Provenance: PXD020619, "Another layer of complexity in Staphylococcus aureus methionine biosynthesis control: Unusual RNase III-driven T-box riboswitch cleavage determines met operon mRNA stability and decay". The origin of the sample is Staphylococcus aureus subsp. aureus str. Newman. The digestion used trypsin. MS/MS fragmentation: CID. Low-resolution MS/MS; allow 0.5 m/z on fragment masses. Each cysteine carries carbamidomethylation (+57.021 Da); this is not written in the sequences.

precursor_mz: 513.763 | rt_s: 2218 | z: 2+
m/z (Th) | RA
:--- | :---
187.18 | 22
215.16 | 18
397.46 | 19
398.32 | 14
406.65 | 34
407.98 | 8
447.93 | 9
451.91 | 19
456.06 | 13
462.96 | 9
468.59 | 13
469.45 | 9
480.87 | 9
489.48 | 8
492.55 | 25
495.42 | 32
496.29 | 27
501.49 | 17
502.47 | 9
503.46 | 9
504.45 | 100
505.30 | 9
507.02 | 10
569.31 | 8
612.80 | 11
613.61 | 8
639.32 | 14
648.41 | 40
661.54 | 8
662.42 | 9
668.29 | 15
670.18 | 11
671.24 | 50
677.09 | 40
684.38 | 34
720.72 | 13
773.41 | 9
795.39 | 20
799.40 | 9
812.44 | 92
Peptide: TLQDGDEIK[Label:13C(6)15N(2)] (0.99)
Modified residues: a heavy SILAC label on K9; Chemical formula: C36[13C]6H71N9[15N]2O18; Calculated mass: 1025.5121 Da; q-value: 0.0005; Protein: Allophanate hydrolase subunit 2 (NWMN_0686, A0A0H3KF20); Neutral mass: 1025.511 Da
Explained peaks:
m/z 504.45: precursor-H2O²⁺
m/z 812.44: y7
m/z 406.65: y7²⁺
m/z 684.38: y6
m/z 187.18: a2
m/z 795.39: y7-NH3
m/z 397.46: y3
m/z 215.16: b2
m/z 569.31: y5